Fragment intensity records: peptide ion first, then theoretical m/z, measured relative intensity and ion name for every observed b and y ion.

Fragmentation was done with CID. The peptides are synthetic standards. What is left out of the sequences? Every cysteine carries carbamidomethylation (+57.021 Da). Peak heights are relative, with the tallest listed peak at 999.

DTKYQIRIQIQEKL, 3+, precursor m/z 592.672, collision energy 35
(260.1969 | 40) y2
(389.2395 | 13) y3
(453.2456 | 13) b7^2+
(508.2402 | 54) b4
(509.7876 | 54) b8^2+
(514.3166 | 135) y8^2+
(517.2980 | 108) y4
(570.8586 | 162) y9^2+
(573.8170 | 108) b9^2+
(630.3821 | 108) y5
(634.8879 | 189) y10^2+
(636.2988 | 40) b5
(694.3882 | 202) b11^2+
(716.4196 | 999) y11^2+
(749.3828 | 54) b6
(758.4407 | 310) y6
(780.4670 | 283) y12^2+
(822.9570 | 256) b13^2+
(871.5247 | 27) y7

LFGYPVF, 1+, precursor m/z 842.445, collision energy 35
(261.1598 | 20) b2
(265.1547 | 10) y2
(318.1812 | 60) b3
(362.2074 | 999) y3
(481.2445 | 90) b4
(525.2708 | 60) y4
(578.2973 | 70) b5
(582.2922 | 80) y5
(677.3657 | 559) b6
(729.3607 | 30) y6

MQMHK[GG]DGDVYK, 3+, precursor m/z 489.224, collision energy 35
(147.1128 | 20) y1
(260.1064 | 150) b2
(262.6394 | 20) y4^2+
(264.6065 | 10) b4^2+
(310.1761 | 20) y2
(348.6636 | 10) y6^2+
(385.6754 | 100) b5^2+
(391.1468 | 40) b3
(409.2445 | 190) y3
(443.1889 | 260) b6^2+
(469.7325 | 220) y7^2+
(471.6996 | 210) b7^2+
(524.2715 | 20) y4
(528.2057 | 60) b4
(529.2131 | 150) b8^2+
(538.2620 | 170) y8^2+
(578.7473 | 60) b9^2+
(581.2930 | 200) y5
(603.7822 | 999) y9^2+
(660.2790 | 200) b10^2+
(667.8115 | 569) y10^2+
(696.3199 | 150) y6
(938.4578 | 20) y7

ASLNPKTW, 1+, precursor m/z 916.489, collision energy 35
(306.1448 | 50) y2
(386.2034 | 50) b4
(434.2398 | 60) y3
(483.2562 | 50) b5
(531.2925 | 879) y4
(611.3511 | 210) b6
(645.3355 | 100) y5
(712.3988 | 999) b7
(758.4196 | 60) y6
(845.4516 | 40) y7

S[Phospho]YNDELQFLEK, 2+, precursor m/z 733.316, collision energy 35
(276.1554 | 420) y2
(331.0690 | 140) b2
(332.6869 | 50) y5^2+
(389.2395 | 889) y3
(445.1119 | 90) b3
(453.7502 | 120) y7^2+
(511.2637 | 110) y8^2+
(536.3079 | 999) y4
(560.1389 | 130) b4
(568.2852 | 140) y9^2+
(649.8168 | 130) y10^2+
(664.3665 | 929) y5
(689.1815 | 500) b5
(777.4505 | 659) y6
(802.2655 | 120) b6
(906.4931 | 310) y7
(930.3241 | 110) b7
(1021.5201 | 360) y8
(1077.3925 | 130) b8
(1135.5630 | 210) y9
(1190.4766 | 100) b9
(1298.6263 | 20) y10
(1319.5192 | 90) b10

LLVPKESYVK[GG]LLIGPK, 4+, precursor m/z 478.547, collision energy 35
(227.1754 | 110) b2
(301.1870 | 50) y3
(326.2438 | 30) b3
(414.2711 | 80) y4
(424.5835 | 20) b10^3+
(441.7922 | 30) y7^2+
(462.2781 | 30) b11^3+
(491.3264 | 20) y8^2+
(496.9643 | 10) y12^3+
(499.9728 | 30) b12^3+
(527.3552 | 40) y5
(529.3152 | 320) y13^3+
(537.6675 | 10) b13^3+
(556.6747 | 20) b14^3+
(562.3381 | 999) y14^3+
(600.0327 | 200) y15^3+
(636.3715 | 20) b10^2+
(640.4392 | 40) y6
(692.9136 | 20) b11^2+
(749.4556 | 20) b12^2+
(793.4692 | 40) y13^2+